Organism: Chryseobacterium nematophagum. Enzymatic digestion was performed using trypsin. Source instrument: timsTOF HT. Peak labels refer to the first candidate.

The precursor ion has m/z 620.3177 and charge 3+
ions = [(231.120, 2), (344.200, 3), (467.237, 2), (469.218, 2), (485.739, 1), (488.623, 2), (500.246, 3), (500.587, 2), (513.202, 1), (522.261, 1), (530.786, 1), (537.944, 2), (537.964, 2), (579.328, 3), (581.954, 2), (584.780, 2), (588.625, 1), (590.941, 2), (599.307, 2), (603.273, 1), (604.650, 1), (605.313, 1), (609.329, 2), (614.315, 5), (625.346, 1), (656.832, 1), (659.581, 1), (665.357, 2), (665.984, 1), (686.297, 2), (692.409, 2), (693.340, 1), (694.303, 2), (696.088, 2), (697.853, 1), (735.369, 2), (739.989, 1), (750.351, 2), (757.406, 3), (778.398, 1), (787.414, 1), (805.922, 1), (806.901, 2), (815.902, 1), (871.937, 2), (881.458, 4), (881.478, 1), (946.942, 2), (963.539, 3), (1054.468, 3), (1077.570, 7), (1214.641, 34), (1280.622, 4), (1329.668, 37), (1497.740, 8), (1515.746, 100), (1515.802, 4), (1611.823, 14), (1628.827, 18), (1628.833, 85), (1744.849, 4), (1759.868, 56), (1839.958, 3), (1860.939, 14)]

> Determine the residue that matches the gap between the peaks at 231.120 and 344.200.
Delta = 113.080; match: leucine or isoleucine (L/I) (residue mass 113.084).

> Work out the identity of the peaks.
579.328 -> y4; 692.409 -> y5; 963.539 -> y7; 1077.570 -> y8; 1214.641 -> y9; 1329.668 -> y10; 1515.746 -> y11; 1628.827 -> y12; 1759.868 -> y13; 231.120 -> b2; 344.200 -> b3; 1280.622 -> b10; 530.786 -> y8-NH3²⁺; 599.307 -> y9-NH3²⁺; 1497.740 -> y11-H2O; 614.315 -> parent-H2O³⁺

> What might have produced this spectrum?
VMIWDHNRDLIYQR, 99%